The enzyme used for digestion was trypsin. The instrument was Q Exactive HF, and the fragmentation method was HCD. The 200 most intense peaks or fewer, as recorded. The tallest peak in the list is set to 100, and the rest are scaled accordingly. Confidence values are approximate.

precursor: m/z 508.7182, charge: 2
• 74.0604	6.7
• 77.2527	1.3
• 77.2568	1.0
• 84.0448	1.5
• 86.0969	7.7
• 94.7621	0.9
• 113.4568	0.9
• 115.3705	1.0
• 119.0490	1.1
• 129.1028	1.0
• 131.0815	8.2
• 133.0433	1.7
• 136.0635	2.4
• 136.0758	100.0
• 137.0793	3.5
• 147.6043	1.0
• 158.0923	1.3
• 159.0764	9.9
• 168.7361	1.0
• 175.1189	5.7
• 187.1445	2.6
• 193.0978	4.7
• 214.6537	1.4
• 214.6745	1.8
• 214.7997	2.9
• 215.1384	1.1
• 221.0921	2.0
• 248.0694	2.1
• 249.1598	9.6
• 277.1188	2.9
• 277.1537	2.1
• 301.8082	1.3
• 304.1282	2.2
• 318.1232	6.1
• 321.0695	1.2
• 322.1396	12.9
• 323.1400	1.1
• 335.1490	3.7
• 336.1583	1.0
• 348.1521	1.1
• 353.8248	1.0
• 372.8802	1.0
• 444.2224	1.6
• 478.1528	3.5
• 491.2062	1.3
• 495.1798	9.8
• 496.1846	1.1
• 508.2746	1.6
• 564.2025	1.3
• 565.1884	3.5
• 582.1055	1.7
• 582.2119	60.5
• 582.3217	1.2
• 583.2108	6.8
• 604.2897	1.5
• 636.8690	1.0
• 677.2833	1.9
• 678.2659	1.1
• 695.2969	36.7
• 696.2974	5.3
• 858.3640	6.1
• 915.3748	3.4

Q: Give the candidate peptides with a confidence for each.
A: TGYLSC[Carbamidomethyl]C[Carbamidomethyl]R, 99%

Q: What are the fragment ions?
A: 136.0758: imm(Y), 582.2119: y4, 695.2969: y5, 322.1396: b3, 159.0764: b2, 495.1798: y3, 249.1598: int(YL-28), 131.0815: a2, 86.0969: imm(L/I), 583.2108: y4 M+1, 74.0604: a1, 858.3640: y6, 318.1232: y2-17, 175.1189: y1, 696.2974: y5 M+1, 193.0978: int(GY-28), 335.1490: y2, 565.1884: y4-17, 478.1528: y3-17, 137.0793: imm(Y) M+1, 915.3748: y7, 304.1282: b3-18, 248.0694: int(SC[Carbamidomethyl]), 277.1537: int(YL), 221.0921: int(GY), 677.2833: y5-18, 133.0433: imm(C(cam)), 564.2025: y4-18, 158.0923: y1-17, 321.0695: int(C[Carbamidomethyl]C[Carbamidomethyl]), 348.1521: y5(2+), 496.1846: y3 M+1, 678.2659: y5-17, 323.1400: b3 M+1